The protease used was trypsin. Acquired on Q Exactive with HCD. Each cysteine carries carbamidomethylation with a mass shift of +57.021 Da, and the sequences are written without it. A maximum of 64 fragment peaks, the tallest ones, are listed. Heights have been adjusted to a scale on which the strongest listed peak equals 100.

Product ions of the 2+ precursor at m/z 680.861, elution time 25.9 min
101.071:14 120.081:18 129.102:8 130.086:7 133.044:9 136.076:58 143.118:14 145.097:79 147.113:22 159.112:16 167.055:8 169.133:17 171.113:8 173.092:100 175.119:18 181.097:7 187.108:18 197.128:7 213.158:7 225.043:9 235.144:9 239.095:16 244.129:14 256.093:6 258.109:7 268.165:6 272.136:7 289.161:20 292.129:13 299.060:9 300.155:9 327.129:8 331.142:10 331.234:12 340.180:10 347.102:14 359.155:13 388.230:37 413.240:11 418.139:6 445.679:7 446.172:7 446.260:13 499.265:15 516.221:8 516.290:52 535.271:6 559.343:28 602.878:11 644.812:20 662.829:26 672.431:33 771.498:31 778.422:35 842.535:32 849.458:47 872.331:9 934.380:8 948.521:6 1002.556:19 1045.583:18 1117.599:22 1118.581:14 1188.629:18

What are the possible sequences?
TAADCAVILDAIK (prob. 0.99)

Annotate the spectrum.
129.10 [y1-H2O], 130.09 [y1-NH3], 133.04 [Imm-C(cam)], 145.10 [a2], 147.11 [y1], 173.09 [b2], 244.13 [b3], 258.11 [internal-AAD], 300.16 [internal-LDA], 331.14 [internal-CAV], 331.23 [y3], 347.10 [internal-ADC], 359.16 [b4], 413.24 [internal-ILDA], 418.14 [internal-AADC], 446.17 [internal-DCAV], 446.26 [y4], 559.34 [y5], 672.43 [y6], 771.50 [y7], 842.54 [y8], 1002.56 [y9], 1117.60 [y10], 1188.63 [y11]